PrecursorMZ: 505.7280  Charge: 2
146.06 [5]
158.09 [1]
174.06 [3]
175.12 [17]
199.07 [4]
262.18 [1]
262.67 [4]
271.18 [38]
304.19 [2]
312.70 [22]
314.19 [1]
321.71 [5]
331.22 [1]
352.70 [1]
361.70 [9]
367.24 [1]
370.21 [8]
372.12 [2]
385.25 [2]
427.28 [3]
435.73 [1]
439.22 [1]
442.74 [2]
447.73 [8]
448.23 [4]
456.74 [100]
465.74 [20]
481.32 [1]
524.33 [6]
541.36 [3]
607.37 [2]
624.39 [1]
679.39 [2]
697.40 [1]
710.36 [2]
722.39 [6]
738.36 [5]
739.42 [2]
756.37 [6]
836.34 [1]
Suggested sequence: (+42.01)-MDT(+79.97)PLRR
Conf.: secure
PTMs: acetylation on the N-terminus and phosphorylation on T3
Share of listed intensity explained: 74%
Protein: Coiled-coil domain-containing protein 86 (CCDC86, Q9H6F5)
Protein positions: 1-7
Measured neutral mass: 1009.441 Da
Stretches of unproven order: D2-T3, P4-L5
Peak labels:
* 456.74 = p-98^2+
* 271.18 = y4^2+
* 312.70 = y5-98^2+
* 175.12 = y1
* 370.21 = y6-98^2+
* 524.33 = y4-17
* 146.06 = a1
* 738.36 = b6-98
* 262.67 = y4-17^2+
* 174.06 = b1
* 541.36 = y4
* 427.28 = y3-17
* 372.12 = b3-98
* 739.42 = y6-98
* 624.39 = y5-98
* 836.34 = b6
* 314.19 = y2-17
* 158.09 = y1-17
* 331.22 = y2
* 367.24 = internal-PLR

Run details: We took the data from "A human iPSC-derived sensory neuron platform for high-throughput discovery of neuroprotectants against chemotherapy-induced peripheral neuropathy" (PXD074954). The sample is from Homo sapiens. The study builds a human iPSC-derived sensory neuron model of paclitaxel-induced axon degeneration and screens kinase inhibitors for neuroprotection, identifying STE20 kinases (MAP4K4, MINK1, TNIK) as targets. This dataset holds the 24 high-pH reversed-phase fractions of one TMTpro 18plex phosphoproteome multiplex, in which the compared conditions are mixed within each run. The sample: run type: fraction series; extract: Fe-NTA phosphopeptide enrichment; fraction: 17. Protein cleavage by trypsin. The instrument was Orbitrap Ascend, and the fragmentation method was HCD.